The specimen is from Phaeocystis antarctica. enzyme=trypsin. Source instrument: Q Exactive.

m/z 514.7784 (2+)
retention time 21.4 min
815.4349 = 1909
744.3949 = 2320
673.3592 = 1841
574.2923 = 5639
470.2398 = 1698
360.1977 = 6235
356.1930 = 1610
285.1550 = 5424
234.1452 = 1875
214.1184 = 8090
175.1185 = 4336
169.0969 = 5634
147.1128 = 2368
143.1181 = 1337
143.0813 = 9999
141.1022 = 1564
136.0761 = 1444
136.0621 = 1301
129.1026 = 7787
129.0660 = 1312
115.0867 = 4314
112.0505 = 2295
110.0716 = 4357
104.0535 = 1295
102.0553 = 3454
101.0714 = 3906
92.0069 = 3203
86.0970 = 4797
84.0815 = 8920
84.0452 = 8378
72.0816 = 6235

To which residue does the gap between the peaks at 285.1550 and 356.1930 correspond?
The spacing of 71.0380 matches alanine (A), whose residue mass is 71.0371.

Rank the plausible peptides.
AAAAAVGAAAER
Probability: 99%

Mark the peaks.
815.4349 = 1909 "y9"
744.3949 = 2320 "y8"
673.3592 = 1841 "y7"
574.2923 = 5639 "y6"
470.2398 = 1698 "n/a"
360.1977 = 6235 "n/a"
356.1930 = 1610 "b5"
285.1550 = 5424 "b4"
234.1452 = 1875 "n/a"
214.1184 = 8090 "b3"
175.1185 = 4336 "y1"
169.0969 = 5634 "n/a"
147.1128 = 2368 "n/a"
143.1181 = 1337 "n/a"
143.0813 = 9999 "b2"
141.1022 = 1564 "n/a"
136.0761 = 1444 "n/a"
136.0621 = 1301 "n/a"
129.1026 = 7787 "n/a"
129.0660 = 1312 "internal GA"
115.0867 = 4314 "a2"
112.0505 = 2295 "n/a"
110.0716 = 4357 "n/a"
104.0535 = 1295 "n/a"
102.0553 = 3454 "imm E"
101.0714 = 3906 "internal GA-CO"
92.0069 = 3203 "n/a"
86.0970 = 4797 "n/a"
84.0815 = 8920 "n/a"
84.0452 = 8378 "imm E-H2O"
72.0816 = 6235 "imm V"

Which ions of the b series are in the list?
b2, b3, b4 and b5.

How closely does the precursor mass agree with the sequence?
The error is +1.2 ppm relative to the theoretical m/z of 514.7778.

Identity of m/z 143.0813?
m/z: 143.0813 | Ion: b2 | Description: the first 2 residues (AA), charge 1+